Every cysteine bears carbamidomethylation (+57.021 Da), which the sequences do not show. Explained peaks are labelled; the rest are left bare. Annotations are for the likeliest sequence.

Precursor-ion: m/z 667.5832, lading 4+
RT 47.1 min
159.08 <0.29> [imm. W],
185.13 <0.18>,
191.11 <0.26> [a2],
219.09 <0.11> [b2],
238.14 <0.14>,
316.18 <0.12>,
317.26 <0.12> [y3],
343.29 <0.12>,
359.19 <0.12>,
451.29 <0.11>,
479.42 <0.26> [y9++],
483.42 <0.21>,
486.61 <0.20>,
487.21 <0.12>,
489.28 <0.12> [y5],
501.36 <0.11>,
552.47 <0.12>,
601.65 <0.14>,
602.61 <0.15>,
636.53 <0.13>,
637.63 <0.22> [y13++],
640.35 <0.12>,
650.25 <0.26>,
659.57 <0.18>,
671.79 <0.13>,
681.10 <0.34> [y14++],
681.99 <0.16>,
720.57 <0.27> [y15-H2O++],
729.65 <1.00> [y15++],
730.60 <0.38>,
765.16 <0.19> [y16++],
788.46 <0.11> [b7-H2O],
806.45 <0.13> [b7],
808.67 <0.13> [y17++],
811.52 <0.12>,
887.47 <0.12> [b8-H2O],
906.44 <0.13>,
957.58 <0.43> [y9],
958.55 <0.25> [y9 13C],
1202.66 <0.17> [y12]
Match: SMWEKGSVFSAPSASGTPNKETAGLK (0.90)
Modifications: none | Chemical formula: C116H183N31O39S | Calculated monoisotopic mass: 2666.3010 Da | Protein: Caldesmon 1 (Cald1, E9QA15) | Species: Mus musculus

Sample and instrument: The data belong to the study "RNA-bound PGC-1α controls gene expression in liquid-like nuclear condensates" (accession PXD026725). Sample source (organism): Mus musculus. The peptides result from digestion with trypsin. Fragment tolerance: 0.5 m/z.